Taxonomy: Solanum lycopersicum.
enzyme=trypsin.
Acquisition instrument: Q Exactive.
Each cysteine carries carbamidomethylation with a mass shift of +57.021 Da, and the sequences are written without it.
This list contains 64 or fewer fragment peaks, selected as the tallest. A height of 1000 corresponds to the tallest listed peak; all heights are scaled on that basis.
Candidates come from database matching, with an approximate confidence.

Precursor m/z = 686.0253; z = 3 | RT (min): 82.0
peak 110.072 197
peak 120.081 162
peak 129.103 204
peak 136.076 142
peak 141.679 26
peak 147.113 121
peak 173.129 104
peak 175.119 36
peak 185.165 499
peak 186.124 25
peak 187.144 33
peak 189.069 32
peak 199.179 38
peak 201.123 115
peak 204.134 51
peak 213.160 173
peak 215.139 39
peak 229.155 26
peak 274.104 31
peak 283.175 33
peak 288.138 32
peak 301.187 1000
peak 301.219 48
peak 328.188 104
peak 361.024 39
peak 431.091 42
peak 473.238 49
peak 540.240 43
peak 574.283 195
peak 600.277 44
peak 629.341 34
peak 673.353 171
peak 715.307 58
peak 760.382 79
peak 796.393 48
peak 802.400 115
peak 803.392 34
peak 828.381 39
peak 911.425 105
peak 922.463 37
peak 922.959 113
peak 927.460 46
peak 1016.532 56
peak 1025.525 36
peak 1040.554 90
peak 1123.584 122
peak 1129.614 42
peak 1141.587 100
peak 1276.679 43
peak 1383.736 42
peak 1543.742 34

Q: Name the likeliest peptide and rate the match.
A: IVDISDHFLTIEVTGDPGK (0.99)

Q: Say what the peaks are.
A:
  110.072 H immonium
  120.081 F immonium
  129.103 y1-H2O
  147.113 y1
  173.129 IS-CO internal
  185.165 a2
  186.124 y2-H2O
  187.144 LT-CO internal
  201.123 IS internal
  204.134 y2
  213.160 b2
  215.139 LT internal
  274.104 TGD internal
  283.175 y3-H2O
  301.187 y3
  328.188 b3
  473.238 y5
  574.283 y6
  673.353 y7
  802.400 y8
  922.463 y17²⁺
  927.460 b8
  1016.532 y10
  1040.554 b9
  1123.584 b10-H2O
  1129.614 y11
  1141.587 b10
  1276.679 y12
  1383.736 b12

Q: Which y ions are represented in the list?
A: y1, y2, y3, y5, y6, y7, y8, y10, y11, y12 and y17.

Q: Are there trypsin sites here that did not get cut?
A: Missed cleavages: none.

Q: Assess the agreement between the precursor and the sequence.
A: We calculate m/z 686.0248, so the error is +0.8 ppm.